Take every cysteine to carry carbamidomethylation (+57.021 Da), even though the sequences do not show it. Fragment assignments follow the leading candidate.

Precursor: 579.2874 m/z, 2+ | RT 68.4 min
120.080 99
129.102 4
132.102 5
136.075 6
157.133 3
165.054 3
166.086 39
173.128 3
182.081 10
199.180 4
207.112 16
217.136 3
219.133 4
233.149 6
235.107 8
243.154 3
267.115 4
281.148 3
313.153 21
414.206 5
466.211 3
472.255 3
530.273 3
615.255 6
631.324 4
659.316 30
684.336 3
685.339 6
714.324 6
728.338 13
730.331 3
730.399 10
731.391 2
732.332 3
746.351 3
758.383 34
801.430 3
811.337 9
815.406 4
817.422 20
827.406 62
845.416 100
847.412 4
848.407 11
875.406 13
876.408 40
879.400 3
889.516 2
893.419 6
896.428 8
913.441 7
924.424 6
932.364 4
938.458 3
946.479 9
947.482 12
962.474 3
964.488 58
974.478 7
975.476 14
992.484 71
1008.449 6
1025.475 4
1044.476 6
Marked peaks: {"y(1) +F": 166.086, "y(2) +F": 313.153, "y(7)": 913.441, "y(8) +M": 1044.476, "b(4)": 530.273, "b(5) +E": 659.316, "b(6) +V": 758.383, "b(7) +S": 845.416, "b(8) +F": 992.484, "b(7)-H2O": 827.406, "b(7)-H2O(2+)": 414.206, "b(8)-H2O": 974.478, "a(2)": 217.136, "a(5)": 631.324, "a(7)": 817.422, "a(8)": 964.488, "int SF-CO": 207.112, "int SF": 235.107, "imm. F": 120.080}
Interpretation: IMREEVSFF
Estimated confidence: high, 99%
PTMs: none | Formula: C53H80N12O15S | Theoretical neutral mass: 1156.5587 Da | Mass error: +1.4 ppm | Matched intensity: 68% | Backbone bonds with an ion: 7 of 8 | Protein match: Inactive phospholipase C-like protein 2 (PLCL2, Q9UPR0) | Measured neutral mass: 1156.560 Da | Residues the ladder does not order: R3-E4

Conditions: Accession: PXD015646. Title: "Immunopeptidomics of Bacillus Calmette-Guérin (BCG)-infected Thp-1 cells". Conditions of this sample: organism: Homo sapiens infected with Mycobacterium bovis BCG; strain: THP-1; material: macrophage-like cells (PMA-differentiated); treatment: infection with BCG-GFP; extract: HLA class I-bound peptides (W6/32 immunoprecipitation); fraction: pooled odd HPLC fractions. Prep note: protease digestion skipped. The spectra were recorded on Orbitrap Fusion Lumos.